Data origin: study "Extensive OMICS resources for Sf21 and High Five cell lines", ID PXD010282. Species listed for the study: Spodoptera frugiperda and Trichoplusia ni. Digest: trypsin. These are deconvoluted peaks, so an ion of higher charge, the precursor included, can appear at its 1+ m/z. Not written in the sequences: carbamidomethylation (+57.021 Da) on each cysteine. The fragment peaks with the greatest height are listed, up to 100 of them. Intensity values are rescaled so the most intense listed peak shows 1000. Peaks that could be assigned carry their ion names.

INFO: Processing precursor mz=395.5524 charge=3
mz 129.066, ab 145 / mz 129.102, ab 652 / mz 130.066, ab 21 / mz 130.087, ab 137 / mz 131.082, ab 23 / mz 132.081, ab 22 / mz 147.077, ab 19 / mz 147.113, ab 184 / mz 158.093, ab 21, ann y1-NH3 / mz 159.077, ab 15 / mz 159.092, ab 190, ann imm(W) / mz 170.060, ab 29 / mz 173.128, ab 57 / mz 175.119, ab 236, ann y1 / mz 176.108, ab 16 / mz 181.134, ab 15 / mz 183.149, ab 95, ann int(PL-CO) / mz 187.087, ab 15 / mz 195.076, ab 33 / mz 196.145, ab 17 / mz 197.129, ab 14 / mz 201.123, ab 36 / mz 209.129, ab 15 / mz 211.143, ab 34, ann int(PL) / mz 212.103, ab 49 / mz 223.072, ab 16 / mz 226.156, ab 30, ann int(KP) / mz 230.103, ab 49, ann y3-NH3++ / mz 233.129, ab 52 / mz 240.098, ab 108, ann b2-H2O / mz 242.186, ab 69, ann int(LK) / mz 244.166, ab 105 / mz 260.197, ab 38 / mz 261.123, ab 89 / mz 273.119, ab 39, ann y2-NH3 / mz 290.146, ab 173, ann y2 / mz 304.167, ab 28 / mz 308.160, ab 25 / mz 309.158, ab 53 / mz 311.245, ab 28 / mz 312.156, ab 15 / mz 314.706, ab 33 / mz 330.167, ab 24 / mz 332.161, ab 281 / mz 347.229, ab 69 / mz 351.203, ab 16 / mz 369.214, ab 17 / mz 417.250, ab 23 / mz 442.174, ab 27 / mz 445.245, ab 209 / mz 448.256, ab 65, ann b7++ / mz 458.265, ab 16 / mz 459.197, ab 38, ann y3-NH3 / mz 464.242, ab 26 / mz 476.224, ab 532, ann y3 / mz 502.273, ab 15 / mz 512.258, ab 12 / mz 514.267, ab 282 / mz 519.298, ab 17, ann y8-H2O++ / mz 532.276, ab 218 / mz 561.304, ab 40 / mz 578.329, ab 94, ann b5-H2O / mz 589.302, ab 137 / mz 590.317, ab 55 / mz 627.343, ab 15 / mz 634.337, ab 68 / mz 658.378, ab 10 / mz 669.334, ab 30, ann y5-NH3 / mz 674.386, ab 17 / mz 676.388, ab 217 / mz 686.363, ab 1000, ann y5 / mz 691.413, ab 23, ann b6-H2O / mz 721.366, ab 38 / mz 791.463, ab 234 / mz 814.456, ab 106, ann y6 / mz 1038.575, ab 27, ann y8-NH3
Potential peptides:
- EQLKPLWDR | confident
Chemical formula: C54H85N15O15
Monoisotopic mass: 1183.6350 Da
Share of listed intensity explained: 42%
Cleavages seen: 5 of 8
Precursor neutral mass: 1183.635 Da
Order not shown by the fragments: E1-L3, P5-L6